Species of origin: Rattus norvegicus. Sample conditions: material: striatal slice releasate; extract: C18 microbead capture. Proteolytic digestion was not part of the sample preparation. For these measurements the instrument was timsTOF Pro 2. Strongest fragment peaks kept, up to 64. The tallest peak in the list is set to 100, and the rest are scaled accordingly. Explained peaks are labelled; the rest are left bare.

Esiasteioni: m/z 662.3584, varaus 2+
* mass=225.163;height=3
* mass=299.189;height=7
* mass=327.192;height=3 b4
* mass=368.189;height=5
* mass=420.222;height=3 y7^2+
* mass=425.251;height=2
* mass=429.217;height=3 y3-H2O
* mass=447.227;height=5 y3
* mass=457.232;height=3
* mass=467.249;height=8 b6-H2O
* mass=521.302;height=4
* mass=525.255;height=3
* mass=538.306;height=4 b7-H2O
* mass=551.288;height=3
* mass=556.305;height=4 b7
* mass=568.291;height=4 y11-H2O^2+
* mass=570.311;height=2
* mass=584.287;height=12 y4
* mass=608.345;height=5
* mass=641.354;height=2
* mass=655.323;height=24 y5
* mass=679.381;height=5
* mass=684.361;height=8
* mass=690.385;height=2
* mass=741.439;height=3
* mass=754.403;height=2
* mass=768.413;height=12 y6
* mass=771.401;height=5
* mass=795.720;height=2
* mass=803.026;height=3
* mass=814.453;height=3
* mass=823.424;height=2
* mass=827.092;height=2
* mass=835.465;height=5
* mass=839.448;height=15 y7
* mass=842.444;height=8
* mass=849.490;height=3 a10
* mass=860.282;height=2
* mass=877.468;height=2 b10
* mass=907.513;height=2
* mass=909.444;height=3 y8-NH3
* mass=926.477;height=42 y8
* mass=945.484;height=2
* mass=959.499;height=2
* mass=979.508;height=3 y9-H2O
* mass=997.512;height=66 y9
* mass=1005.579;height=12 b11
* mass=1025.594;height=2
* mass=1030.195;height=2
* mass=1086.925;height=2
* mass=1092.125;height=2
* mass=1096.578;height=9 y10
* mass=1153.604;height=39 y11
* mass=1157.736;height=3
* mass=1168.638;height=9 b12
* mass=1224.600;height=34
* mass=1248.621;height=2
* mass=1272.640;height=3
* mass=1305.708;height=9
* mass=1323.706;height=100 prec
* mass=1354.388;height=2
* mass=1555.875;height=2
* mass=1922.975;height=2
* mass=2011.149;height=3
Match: VAGVASALAHKYH (99%)
Molecular formula: C60H94N18O16 | Calculated monoisotopic mass: 1322.7095 Da | Precursor error: -5.5 ppm | Share of listed intensity explained: 70% | Bonds covered: 11 of 12 | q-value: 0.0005 | Measured neutral mass: 1322.702 Da | Residues whose order the peaks leave open: V1-A2